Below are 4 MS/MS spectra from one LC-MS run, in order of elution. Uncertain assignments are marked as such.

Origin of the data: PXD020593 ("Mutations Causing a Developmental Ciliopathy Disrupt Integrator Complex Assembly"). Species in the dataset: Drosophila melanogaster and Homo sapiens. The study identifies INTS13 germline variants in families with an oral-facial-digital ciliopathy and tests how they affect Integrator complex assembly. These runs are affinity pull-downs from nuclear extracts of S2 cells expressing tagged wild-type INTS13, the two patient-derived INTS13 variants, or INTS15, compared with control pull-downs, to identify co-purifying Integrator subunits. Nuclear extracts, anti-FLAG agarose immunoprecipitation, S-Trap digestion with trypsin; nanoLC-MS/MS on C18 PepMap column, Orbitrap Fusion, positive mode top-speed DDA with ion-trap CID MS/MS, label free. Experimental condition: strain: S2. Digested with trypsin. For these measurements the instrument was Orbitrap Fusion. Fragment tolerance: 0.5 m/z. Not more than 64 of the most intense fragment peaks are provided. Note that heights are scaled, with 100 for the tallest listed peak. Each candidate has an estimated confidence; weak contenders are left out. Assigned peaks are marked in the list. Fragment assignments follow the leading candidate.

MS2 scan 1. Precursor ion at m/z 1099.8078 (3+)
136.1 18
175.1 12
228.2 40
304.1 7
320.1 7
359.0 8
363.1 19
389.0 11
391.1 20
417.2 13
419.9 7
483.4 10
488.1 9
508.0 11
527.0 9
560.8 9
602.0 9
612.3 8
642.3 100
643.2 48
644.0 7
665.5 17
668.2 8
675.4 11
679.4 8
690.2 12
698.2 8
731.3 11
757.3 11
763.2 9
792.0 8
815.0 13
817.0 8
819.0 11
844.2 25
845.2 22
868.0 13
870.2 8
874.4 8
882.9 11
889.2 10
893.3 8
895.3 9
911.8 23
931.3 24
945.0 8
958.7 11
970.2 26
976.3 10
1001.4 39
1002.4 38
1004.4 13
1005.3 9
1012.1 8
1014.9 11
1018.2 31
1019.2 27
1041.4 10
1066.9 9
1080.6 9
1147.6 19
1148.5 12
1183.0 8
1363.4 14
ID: unknown

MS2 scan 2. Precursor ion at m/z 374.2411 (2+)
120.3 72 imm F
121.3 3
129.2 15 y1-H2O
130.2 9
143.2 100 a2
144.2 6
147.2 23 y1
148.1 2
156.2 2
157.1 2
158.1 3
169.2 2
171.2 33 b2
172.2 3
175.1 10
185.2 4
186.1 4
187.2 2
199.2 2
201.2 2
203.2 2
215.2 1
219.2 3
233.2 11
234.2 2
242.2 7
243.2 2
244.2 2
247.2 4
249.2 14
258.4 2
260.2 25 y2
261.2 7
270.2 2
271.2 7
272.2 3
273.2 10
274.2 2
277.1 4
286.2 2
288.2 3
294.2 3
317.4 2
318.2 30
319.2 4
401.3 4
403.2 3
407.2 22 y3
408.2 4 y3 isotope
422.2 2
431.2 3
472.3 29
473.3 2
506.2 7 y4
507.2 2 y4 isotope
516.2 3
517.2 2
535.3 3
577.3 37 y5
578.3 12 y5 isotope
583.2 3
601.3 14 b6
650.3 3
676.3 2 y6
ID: AVAVFLK
Reliability: good
Explained intensity: 61%
From protein: Small ribosomal subunit protein eS19A (RpS19a, P39018)

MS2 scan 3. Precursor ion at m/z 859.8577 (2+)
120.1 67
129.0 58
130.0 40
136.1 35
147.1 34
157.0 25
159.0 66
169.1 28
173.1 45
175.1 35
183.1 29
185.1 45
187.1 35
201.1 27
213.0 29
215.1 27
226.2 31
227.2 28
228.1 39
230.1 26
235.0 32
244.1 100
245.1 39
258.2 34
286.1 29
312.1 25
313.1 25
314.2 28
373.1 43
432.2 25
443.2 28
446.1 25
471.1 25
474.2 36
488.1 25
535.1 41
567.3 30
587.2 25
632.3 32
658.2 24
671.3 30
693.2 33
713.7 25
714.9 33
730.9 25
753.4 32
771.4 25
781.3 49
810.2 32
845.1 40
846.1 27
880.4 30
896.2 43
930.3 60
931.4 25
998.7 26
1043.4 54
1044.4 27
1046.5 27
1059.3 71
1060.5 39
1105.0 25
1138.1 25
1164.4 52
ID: no reliable match

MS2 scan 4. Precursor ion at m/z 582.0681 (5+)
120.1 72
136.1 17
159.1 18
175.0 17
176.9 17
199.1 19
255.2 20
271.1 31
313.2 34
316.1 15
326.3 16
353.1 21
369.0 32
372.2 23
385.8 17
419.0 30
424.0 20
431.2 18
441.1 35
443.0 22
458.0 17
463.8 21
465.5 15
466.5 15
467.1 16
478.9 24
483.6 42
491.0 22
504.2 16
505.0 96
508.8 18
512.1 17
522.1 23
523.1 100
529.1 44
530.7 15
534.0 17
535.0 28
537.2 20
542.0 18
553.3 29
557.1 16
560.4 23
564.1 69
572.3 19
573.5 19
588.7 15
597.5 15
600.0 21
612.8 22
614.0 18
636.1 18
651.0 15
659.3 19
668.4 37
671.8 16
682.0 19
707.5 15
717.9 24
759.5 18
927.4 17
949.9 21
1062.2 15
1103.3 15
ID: no confident match